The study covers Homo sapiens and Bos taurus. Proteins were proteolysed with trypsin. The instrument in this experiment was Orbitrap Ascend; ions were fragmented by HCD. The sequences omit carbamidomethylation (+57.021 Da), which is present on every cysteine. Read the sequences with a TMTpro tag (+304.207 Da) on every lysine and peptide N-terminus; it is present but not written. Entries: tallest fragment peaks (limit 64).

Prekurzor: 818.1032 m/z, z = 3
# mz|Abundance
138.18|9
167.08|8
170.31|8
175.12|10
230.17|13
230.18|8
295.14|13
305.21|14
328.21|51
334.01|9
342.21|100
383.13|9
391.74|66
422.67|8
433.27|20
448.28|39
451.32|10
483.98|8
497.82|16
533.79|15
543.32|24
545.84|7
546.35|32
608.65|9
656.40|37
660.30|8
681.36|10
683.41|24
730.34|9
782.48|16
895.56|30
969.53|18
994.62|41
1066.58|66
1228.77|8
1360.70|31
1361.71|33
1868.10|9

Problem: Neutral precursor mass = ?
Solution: Subtract 1.00728 from the m/z and multiply the result by 3: 2451.288 Da.

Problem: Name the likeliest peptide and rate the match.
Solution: QLHVLVPQS[Phospho]PPTDLPGLTR
Assignment confidence: near certain, 99%

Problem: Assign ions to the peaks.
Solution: 175.12 is y1 | 305.21 is tag ion | 342.21 is b3++ | 391.74 is b4++ | 433.27 is b1 | 448.28 is b5++ | 497.82 is b6++ | 533.79 is y10++ | 543.32 is y5 | 546.35 is b2 | 656.40 is y6 | 683.41 is b3 | 782.48 is b4 | 895.56 is b5 | 969.53 is y9 | 994.62 is b6 | 1066.58 is y10 | 1360.70 is y13-H3PO4 | 1361.71 is y13-H3PO4 isotope

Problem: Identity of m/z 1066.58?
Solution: It is y10 at m/z 1066.58: the last 10 residues (PPTDLPGLTR), charge 1+.

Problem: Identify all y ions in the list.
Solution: y1, y5, y6, y9 and y10.